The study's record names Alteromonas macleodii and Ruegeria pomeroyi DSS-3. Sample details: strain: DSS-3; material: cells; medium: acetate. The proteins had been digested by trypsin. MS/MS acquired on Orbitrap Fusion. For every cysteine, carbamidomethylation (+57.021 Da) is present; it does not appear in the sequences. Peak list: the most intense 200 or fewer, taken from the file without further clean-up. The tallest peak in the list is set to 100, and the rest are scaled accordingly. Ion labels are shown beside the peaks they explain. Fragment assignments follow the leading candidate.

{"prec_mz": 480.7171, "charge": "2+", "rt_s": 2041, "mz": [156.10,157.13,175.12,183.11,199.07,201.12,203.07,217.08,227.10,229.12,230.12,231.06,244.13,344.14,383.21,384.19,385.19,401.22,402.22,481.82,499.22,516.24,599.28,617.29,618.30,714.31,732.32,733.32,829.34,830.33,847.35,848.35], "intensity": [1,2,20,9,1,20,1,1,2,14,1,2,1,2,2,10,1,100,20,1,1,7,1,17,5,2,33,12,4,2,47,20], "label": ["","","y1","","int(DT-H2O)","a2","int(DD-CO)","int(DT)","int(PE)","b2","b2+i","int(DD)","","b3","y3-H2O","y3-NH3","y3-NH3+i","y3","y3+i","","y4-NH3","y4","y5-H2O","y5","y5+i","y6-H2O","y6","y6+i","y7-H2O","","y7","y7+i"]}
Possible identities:
1. IDDTDPER [near certain, 99%]
Mods: none
Chemical formula: C38H61N11O18
Error: +0.0 ppm
Bonds covered: 6 of 7
Species: Ruegeria pomeroyi
Neutral mass: 959.420 Da
Residues the ladder does not order: P6-E7